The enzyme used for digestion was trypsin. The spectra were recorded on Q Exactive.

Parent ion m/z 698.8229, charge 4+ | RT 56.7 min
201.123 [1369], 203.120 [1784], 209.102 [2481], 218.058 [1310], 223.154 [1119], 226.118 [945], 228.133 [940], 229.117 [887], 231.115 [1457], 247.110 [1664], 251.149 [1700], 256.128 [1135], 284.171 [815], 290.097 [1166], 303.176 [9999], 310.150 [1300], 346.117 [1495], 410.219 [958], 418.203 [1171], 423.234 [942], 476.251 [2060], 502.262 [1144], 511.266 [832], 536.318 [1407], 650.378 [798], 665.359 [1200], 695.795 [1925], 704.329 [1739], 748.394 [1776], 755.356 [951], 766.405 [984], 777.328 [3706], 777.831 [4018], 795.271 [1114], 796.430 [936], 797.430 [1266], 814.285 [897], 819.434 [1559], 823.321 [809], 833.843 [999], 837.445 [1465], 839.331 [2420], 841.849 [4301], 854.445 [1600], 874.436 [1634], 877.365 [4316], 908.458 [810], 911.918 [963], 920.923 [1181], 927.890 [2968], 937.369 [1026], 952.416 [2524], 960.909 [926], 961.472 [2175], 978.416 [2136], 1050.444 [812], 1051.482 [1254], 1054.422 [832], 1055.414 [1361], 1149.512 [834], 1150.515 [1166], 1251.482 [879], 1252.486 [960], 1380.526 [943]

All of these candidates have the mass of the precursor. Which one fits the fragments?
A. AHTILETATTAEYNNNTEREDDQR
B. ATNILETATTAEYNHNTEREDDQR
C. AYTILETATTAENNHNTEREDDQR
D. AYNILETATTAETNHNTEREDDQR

Answer: A
Looking at matched b and y ions, we get 15 for A, 2 for B, 2 for C and 2 for D.

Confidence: 0.99
Fragment ions: {"b(2)": 209.102, "y(2)": 303.176, "b(3)": 310.150, "b(8)-H2O²⁺": 410.219, "y(3)": 418.203, "b(4)": 423.234, "b(10)-H2O²⁺": 511.266, "b(5)": 536.318, "b(6)": 665.359, "y(11)²⁺": 695.795, "b(7)-H2O": 748.394, "b(7)": 766.405, "y(12)²⁺": 777.328, "y(12)²⁺ isotope": 777.831, "b(8)-H2O": 819.434, "b(8)": 837.445, "y(13)²⁺": 841.849, "y(14)²⁺": 877.365, "y(15)²⁺": 927.890, "y(16)²⁺": 978.416}